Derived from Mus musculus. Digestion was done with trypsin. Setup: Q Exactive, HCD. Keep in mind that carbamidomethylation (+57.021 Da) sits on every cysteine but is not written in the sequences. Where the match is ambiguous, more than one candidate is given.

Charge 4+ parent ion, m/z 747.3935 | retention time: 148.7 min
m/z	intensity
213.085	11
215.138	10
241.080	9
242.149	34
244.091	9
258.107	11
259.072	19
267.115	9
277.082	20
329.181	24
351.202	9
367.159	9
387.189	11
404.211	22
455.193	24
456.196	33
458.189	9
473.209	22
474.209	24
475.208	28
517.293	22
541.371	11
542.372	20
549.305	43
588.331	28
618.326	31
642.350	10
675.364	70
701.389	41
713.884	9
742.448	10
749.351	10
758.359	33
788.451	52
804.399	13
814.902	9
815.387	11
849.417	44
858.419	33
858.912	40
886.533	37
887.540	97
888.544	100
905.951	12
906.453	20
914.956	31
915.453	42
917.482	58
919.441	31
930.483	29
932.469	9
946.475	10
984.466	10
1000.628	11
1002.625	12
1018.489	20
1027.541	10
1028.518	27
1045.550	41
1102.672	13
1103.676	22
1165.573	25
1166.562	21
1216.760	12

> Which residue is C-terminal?
The residue is lysine (K).

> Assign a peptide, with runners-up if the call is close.
RLESSKPPGDVDM[+15.9949]SLSLLQEISALQEK
Confidence: firm, 99%

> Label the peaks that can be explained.
675.364 is y6, 917.482 is y8, 788.451 is y7, 849.417 is b16-H2O 2+, 915.453 is b17 2+ isotope, 1045.550 is y9, 701.389 is b6, 758.359 is b14 2+, 858.419 is b16 2+, 914.956 is b17 2+, 588.331 is y5, 1028.518 is y9-NH3, 329.181 is y6-H2O 2+, 404.211 is y3, 517.293 is y4, 906.453 is y25 3+, 905.951 is b17-H2O 2+, 387.189 is y3-NH3, 1027.541 is y9-H2O, 749.351 is b14-H2O 2+, 814.902 is b15 2+, 351.202 is b6 2+, 367.159 is int(PPGD)